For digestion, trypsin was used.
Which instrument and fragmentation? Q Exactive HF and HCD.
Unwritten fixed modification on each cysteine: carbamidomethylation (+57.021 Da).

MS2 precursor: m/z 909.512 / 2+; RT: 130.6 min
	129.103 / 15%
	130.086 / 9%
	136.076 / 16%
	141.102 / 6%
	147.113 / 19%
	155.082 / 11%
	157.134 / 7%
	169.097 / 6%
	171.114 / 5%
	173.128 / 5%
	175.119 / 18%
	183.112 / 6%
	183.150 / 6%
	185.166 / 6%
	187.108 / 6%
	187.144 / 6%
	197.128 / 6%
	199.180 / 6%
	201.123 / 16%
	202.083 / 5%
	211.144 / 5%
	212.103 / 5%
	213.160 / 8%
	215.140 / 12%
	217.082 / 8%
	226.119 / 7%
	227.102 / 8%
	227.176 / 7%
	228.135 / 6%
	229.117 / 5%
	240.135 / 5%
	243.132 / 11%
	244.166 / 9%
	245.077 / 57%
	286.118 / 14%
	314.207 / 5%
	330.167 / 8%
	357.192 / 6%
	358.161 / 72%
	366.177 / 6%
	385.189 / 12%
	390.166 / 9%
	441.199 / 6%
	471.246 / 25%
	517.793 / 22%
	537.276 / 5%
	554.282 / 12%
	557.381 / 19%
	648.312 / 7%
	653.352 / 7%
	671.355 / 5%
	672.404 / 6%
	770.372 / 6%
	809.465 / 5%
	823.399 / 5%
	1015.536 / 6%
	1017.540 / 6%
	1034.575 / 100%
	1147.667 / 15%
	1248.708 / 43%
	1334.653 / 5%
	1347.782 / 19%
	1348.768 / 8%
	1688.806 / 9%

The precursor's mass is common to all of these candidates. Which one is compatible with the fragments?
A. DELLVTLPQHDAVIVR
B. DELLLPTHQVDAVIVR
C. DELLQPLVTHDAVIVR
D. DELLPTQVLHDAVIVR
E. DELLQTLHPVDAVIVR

A. Number of matched b and y ions: 12 for A, 7 for B, 8 for C, 8 for D and 7 for E.

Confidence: very strong, 99%
Labelled peaks: 171.114 is int(AV), 173.128 is int(VT-CO), 175.119 is y1, 183.112 is int(VT-H2O), 183.150 is int(LP-CO), 185.166 is int(LV-CO), 187.144 is int(TL-CO), 197.128 is int(TL-H2O), 199.180 is int(LL-CO), 201.123 is int(VT), 211.144 is int(LP), 213.160 is int(LV), 215.140 is int(TL), 217.082 is a2, 226.119 is int(PQ), 227.176 is int(LL), 243.132 is int(EL), 245.077 is b2, 314.207 is int(LVT), 330.167 is a3, 358.161 is b3, 471.246 is b4, 517.793 is y9++, 557.381 is y5, 648.312 is int(PQHDAV), 653.352 is b6-H2O, 672.404 is y6, 809.465 is y7, 1017.540 is y9-NH3, 1034.575 is y9, 1147.667 is y10, 1248.708 is y11, 1347.782 is y12